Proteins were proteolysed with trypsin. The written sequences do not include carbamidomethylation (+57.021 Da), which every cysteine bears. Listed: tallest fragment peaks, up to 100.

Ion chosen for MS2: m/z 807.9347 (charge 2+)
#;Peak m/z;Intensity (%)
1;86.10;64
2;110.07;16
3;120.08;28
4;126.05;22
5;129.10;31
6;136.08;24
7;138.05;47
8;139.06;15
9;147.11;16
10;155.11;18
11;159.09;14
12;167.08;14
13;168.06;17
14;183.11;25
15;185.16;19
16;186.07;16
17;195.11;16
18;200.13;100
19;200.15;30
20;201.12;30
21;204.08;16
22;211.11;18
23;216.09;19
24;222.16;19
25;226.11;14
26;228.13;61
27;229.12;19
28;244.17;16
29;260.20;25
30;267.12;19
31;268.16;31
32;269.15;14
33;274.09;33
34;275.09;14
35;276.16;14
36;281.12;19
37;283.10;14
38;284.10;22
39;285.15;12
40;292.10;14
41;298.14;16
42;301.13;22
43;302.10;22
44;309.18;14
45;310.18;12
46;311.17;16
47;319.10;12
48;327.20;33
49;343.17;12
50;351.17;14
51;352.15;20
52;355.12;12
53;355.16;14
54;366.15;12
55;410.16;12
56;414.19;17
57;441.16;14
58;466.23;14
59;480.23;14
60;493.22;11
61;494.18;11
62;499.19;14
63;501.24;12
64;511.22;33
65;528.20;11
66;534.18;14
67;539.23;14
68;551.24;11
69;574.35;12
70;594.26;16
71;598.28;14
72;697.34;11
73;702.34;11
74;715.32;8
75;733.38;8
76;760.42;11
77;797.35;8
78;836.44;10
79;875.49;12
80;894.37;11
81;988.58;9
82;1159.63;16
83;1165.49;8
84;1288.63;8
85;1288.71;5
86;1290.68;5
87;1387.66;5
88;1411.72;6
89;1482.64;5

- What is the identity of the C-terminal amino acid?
  K (lysine).

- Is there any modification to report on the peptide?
  No modification to report.

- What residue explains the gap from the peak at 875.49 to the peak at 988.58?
  The spacing comes out at 113.09. That corresponds to leucine or isoleucine (L/I), residue mass 113.08.

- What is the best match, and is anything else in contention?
  1) NLVEGNLDWNTVLK | 0.99

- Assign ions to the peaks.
  147.11 [y1]; 260.20 [y2]; 574.35 [y5]; 760.42 [y6]; 875.49 [y7]; 988.58 [y8]; 1159.63 [y10]; 1288.63 [y11]; 228.13 [b2]; 327.20 [b3]; 129.10 [y1-H2O]; 211.11 [b2-NH3]; 309.18 [b3-H2O]; 310.18 [b3-NH3]; 200.13 [a2]; 414.19 [int(EGNL)]; 501.24 [int(WNTV)]; 86.10 [immonium L/I]

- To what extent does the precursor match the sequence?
  Calculation gives m/z 807.9279, hence an error of +8.4 ppm.

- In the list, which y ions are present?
  y1, y2, y5, y6, y7, y8, y10 and y11.